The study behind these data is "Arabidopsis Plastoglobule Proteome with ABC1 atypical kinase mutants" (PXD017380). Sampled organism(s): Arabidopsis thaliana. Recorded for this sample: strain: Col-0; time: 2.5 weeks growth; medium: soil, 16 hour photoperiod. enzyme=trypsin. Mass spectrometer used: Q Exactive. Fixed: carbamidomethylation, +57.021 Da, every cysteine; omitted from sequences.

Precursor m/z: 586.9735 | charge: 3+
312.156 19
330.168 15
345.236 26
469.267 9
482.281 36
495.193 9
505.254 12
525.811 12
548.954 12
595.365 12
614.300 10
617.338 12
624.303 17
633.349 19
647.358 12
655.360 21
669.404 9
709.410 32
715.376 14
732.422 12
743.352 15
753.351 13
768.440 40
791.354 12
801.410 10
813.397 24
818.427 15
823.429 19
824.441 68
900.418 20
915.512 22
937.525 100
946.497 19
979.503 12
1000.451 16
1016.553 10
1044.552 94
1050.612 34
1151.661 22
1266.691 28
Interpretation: LTDYDTLLDNIHGLR - 0.99
Explained intensity: 46% | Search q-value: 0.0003
Assignments:
b(3)-H2O 312.156
b(3) 330.168
y(8)^2+ 469.267
y(4) 482.281
y(9)^2+ 525.811
y(5) 595.365
y(6) 709.410
y(12)^2+ 715.376
y(14)^2+ 823.429
y(7) 824.441
y(8) 937.525
y(9) 1050.612
y(10) 1151.661
y(11) 1266.691